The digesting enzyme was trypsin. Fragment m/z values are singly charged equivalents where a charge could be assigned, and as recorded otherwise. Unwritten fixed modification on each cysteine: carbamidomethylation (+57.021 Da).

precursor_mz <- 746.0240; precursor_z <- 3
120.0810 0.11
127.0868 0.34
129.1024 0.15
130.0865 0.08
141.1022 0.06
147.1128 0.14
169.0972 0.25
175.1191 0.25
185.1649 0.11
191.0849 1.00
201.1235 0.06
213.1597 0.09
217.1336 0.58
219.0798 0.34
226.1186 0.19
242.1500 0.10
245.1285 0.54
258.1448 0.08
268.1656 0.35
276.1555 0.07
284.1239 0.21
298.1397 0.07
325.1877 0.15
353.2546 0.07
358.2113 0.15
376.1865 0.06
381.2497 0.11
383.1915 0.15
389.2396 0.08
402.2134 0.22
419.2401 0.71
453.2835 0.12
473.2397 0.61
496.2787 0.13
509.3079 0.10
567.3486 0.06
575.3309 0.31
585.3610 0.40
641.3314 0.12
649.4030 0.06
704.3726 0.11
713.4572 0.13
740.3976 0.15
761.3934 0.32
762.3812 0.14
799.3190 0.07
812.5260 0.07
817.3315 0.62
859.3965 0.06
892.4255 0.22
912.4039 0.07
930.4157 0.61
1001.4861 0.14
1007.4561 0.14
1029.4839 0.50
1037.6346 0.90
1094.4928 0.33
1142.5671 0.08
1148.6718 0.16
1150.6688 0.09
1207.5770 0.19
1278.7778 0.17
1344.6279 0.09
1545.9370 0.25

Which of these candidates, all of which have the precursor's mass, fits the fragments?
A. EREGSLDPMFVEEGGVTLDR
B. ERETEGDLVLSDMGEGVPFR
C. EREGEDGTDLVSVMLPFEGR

Option B. Counting the matched b and y ions gives 1 for A, 14 for B and 1 for C.

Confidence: firm, 99%
Fragment assignments:
| m/z | ion |
|---|---|
| 120.08 | imm(F) |
| 175.12 | y1 |
| 383.19 | internal EGVP |
| 402.21 | y3-NH3 |
| 419.24 | y3 |
| 575.33 | y5 |
| 704.37 | y6 |
| 761.39 | y7 |
| 799.32 | b7-H2O |
| 817.33 | b7 |
| 892.43 | y8 |
| 912.40 | b8-H2O |
| 930.42 | b8 |
| 1001.49 | a9 |
| 1007.46 | y9 |
| 1029.48 | b9 |
| 1094.49 | y10 |
| 1142.57 | b10 |
| 1207.58 | y11 |
| 1344.63 | b12 |